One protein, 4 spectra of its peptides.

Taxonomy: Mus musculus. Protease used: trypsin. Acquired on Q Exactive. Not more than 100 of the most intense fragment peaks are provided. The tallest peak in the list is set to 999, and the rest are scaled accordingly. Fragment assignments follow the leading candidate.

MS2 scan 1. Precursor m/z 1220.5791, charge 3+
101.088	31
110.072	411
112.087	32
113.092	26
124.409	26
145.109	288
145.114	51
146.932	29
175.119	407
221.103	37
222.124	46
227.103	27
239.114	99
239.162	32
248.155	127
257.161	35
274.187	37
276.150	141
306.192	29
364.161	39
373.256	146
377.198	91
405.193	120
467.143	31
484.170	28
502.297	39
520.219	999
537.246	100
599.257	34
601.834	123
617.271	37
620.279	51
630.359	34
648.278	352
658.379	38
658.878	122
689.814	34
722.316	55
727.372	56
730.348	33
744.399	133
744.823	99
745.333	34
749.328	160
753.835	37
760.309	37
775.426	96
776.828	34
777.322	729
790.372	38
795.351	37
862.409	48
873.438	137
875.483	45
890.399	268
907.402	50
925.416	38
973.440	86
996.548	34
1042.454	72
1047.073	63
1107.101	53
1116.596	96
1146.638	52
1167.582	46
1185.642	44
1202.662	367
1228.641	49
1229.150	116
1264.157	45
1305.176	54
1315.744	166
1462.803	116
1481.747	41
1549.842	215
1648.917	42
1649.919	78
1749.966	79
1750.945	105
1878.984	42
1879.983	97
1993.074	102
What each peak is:
y1 175.119
y2 274.187
y3 373.256
y4 502.297
y5 630.359
y6 744.399
y7 873.438
y9 1202.662
y9(2+) 601.834
y10 1315.744
y10(2+) 658.379
y11 1462.803
y12 1549.842
y12(2+) 775.426
y13 1648.917
y14 1749.966
y14(2+) 875.483
y15 1878.984
y16(2+) 996.548
y17(2+) 1047.073
y20(2+) 1228.641
b1 276.150
b2 405.193
b3 520.219
b4 648.278
b5 777.322
b6 890.399
y2-NH3 257.161
y6-NH3 727.372
y9-NH3 1185.642
b7-CH4SO 973.440
a1 248.155
a2 377.198
a4 620.279
a5 749.328
a6 862.409
internal HT-H2O 221.103
internal PE 227.103
internal HT 239.114
internal PEH 364.161
imm. H 110.072
imm. R-NH3 112.087
tag ion 145.109
y20(2+) iso1 1229.150
y13 iso1 1649.919
Ranking: {"[+144.1021]-MEDQELM[+15.9949]S[+79.9663]PEHTLETVSFLGK[+144.1021]ENQEVVR": 0.99}

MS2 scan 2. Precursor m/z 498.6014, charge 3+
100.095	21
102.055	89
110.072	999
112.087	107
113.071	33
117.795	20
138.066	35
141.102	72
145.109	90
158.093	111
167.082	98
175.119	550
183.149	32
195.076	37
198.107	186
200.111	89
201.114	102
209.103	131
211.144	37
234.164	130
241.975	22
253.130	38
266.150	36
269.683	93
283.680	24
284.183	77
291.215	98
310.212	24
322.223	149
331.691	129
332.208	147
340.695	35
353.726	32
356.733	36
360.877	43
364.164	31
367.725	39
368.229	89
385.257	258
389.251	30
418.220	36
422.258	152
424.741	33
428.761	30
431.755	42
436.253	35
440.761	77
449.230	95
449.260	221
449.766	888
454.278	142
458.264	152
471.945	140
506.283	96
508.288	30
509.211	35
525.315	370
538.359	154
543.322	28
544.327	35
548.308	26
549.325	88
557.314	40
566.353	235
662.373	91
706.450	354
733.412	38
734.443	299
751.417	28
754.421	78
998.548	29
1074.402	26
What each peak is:
y1 175.119
y3 385.257
b4 566.353
b4(2+) 283.680
b5(2+) 332.208
b6 734.443
b6(2+) 367.725
b7(2+) 436.253
y1-NH3 158.093
y3-NH3 368.229
y4-H3PO4 454.278
y5-H3PO4 525.315
y6-H3PO4 662.373
y6-H3PO4(2+) 331.691
y7-H3PO4 733.412
y10-H3PO4 998.548
y11-H3PO4(2+) 548.308
b4-NH3 549.325
b9-H3PO4(2+) 506.283
a4 538.359
a6 706.450
internal PI-CO 183.149
internal AH 209.103
internal PI 211.144
internal PPA 266.150
imm. H 110.072
imm. R-NH3 112.087
tag ion 145.109
Ranking: {"[+144.1021]-RPPAPAHAS[+79.9663]PIR": 0.99}

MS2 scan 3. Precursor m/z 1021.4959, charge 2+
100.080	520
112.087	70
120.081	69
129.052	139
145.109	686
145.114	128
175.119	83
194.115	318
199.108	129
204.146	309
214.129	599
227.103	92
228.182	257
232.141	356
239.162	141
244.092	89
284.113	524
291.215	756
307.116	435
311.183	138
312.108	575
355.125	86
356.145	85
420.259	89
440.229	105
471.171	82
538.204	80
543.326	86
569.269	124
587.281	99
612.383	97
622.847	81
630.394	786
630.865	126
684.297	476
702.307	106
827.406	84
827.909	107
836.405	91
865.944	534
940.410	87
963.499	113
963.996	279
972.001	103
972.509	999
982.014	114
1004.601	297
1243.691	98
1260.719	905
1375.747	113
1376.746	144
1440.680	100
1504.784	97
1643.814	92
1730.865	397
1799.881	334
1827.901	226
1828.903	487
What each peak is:
y1 291.215
y2 420.259
y4 630.394
y7 1004.601
y9 1260.719
y9(2+) 630.865
y10 1375.747
y11 1504.784
y13(2+) 865.944
b1 312.108
b3 538.204
y4-H2O 612.383
y9-NH3 1243.691
b2-H3PO4 311.183
b3-H3PO4 440.229
b4-H3PO4 569.269
b5-H3PO4 684.297
b7-H3PO4 940.410
b13-H3PO4(2+) 827.406
a1 284.113
parent-H3PO4(2+) 972.509
internal PE-CO 199.108
internal PE 227.103
internal DQ 244.092
internal PEE 356.145
internal PEED 471.171
imm. R-NH3 112.087
imm. F 120.081
tag ion 145.109
b13-H3PO4(2+) iso1 827.909
y10 iso1 1376.746
Ranking: {"[+144.1021]-S[+79.9663]PEEDQQAFRPLEK[+144.1021]": 0.99}

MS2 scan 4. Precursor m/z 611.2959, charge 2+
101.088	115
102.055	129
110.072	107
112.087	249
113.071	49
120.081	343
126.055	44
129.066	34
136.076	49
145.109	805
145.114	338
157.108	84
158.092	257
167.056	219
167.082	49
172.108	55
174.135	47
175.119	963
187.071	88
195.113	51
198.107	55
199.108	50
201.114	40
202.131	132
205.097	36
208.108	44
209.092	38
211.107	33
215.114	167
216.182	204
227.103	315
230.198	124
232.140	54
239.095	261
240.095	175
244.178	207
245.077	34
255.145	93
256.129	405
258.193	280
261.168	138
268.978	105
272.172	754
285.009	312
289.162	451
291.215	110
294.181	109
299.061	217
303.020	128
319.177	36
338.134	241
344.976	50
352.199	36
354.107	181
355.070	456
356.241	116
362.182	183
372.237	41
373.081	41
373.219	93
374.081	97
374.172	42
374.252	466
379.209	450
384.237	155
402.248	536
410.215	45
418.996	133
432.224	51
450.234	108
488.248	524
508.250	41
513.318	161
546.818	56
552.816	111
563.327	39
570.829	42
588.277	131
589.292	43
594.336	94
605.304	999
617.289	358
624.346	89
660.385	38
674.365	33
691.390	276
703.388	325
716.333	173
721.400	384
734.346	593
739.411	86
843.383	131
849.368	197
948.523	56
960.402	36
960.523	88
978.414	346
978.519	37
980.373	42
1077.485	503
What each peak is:
y1 175.119
y2 232.140
y3 379.209
y4 508.250
y5 605.304
y6 734.346
y7 849.368
y8 978.414
b1 244.178
b2 373.219
b3 488.248
b4 617.289
b6 843.383
y1-H2O 157.108
y1-NH3 158.092
y2-NH3 215.114
y3-NH3 362.182
y5-NH3 588.277
y6-H2O 716.333
y8-H2O 960.402
a1 216.182
a4 589.292
internal PEF 374.172
imm. E 102.055
imm. R-NH3 112.087
imm. F 120.081
tag ion 145.109
Ranking: {"[+144.1021]-VEDEPEFGR": 0.99}

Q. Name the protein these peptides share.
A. Nestin (Nes, Q6P5H2).